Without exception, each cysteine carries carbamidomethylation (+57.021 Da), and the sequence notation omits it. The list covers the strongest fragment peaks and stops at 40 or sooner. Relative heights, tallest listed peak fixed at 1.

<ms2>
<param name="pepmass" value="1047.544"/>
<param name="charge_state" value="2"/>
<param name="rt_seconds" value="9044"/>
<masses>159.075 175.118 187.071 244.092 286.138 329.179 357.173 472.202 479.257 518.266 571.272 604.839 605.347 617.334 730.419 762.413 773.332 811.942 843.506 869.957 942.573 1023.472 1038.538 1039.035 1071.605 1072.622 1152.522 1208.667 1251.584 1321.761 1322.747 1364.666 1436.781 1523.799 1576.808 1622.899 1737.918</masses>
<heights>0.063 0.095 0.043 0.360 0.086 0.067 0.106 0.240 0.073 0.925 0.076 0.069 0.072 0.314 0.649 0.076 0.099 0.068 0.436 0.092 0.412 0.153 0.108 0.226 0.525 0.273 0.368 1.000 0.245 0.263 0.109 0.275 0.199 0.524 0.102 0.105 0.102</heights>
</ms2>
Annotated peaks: y1 +R (175.118) | y5 (518.266) | y6 +V (617.334) | y7 +L (730.419) | y8 +I (843.506) | y9 +V (942.573) | y10 +E (1071.605) | y11 +H (1208.667) | y11^2+ (604.839) | y12 +I (1321.761) | y13 +D (1436.781) | y14 +S (1523.799) | y14^2+ (762.413) | y15 +V (1622.899) | y15^2+ (811.942) | y16 +D (1737.918) | b2 +DA (187.071) | b3 +G (244.092) | b4 +L (357.173) | b5 +D (472.202) | b6 +V (571.272) | b8 +SD (773.332) | b10 +IH (1023.472) | b11 +E (1152.522) | b12 +V (1251.584) | b13 +I (1364.666) | b15 +LV (1576.808) | a2 (159.075) | a4 (329.179) | prec-H2O^2+ (1038.538) | prec-NH3^2+ (1039.035) | internal GLD (286.138) | internal IHEV (479.257)
Assignment: DAGLDVSDIHEVILVGGQTR
Conf.: 99%
Monoisotopic mass: 2093.0753 Da | Intensity explained: 94% | Bond coverage: 15 of 19 | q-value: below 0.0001 | Source protein: Chaperone protein DnaK (dnaK, Q9HV43) | Position in protein: 326-345 | Residues the ladder does not order: D1-A2, G16-T19

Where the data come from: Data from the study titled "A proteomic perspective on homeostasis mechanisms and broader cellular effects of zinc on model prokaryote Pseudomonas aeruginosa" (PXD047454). Species sampled: Pseudomonas aeruginosa PAO1. Experimental condition: material: cells; medium: M9 minimal medium; time: 16 h (mid-log phase). enzyme=trypsin. Run on Q Exactive.